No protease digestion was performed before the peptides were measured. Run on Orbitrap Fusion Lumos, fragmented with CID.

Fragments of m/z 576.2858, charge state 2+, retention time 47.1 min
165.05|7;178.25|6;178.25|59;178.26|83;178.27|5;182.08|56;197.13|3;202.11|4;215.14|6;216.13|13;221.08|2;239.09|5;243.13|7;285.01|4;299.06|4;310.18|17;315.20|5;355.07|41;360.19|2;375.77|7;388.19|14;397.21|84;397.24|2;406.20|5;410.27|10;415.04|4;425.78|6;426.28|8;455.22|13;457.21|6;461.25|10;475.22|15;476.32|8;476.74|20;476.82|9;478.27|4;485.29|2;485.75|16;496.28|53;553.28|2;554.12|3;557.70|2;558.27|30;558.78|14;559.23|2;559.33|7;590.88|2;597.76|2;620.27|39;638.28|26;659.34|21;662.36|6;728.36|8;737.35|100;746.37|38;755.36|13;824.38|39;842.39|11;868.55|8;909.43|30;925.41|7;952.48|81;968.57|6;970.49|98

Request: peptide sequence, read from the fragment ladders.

The precursor has m/z 576.2858 and charge 2+, which gives a neutral mass of 1150.557 Da.

Beginning at water plus a proton (19.018), read the y ions from the C-terminus:
y1 182.08: +163.06 = Y
y2 310.18: +128.10 = K
y3 397.21: +87.03 = S
y4 496.28: +99.07 = V
y5 659.34: +163.06 = Y
y6 746.37: +87.03 = S
y7 909.43: +163.06 = Y
Difference between MH+ and the last y ion: 242.13 = perhaps E + L/I, or K + N (order unknown)

The b series goes from the N-terminus, and its starting value is a proton (1.007):
b2 243.13: +242.12 = perhaps E + L/I, or K + N (order unknown)
b3 406.20: +163.07 = Y
b ion 755.36: +349.16 = perhaps W + Y (order unknown)
b ion 842.39: +87.03 = S
b ion 970.49: +128.10 = K
Whole peptide (MH+, less water) minus the last b ion: 163.06 = Y

These steps get as far as {242.12}YSYVSKY, leaving the gaps open.

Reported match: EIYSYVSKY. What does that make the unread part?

EI accounts for the 242.12 gap (calc. 242.127).
Total: 1150.555 Da calculated, 1150.557 Da from the precursor.

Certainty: 0.99
Peak labels: y1 182.08; y2 310.18; y3 397.21; y4 496.28; y5 659.34; y6 746.37; y7 909.43; y7++ 455.22; b2 243.13; b3 406.20; b6 755.36; b7 842.39; b8 970.49; b8++ 485.75; y4-H2O 478.27; y6-H2O 728.36; b3-H2O 388.19; b4-H2O 475.22; b5-H2O 638.28; b6-H2O 737.35; b7-H2O 824.38; b8-H2O 952.48; b8-H2O++ 476.74; a2 215.14; internal SK 216.13; internal VSK 315.20